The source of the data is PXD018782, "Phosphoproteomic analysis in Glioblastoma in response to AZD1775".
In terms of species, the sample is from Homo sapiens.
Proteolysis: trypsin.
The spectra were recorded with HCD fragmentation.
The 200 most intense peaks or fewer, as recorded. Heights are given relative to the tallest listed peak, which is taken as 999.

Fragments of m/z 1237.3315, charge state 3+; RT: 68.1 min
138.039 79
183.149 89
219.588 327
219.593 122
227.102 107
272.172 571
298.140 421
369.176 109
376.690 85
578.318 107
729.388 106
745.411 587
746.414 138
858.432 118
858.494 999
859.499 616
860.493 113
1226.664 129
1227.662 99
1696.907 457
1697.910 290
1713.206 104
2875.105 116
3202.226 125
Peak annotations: 858.494 = b5 | 859.499 = b5 isotope | 745.411 = b4 | 272.172 = y2 | 298.140 = PEA internal | 746.414 = b4 isotope | 1226.664 = b9 | 858.432 = y8 | 369.176 = PEAA internal | 227.102 = PE internal | 729.388 = y7 | 1227.662 = b9 isotope
Sequences that fit: {"(+229.16)-IC(+57.02)ELLPEAAINDVYLAPLLQC(+57.02)LIEGLSAEPR": "low"}
Observed mass: 3708.973 Da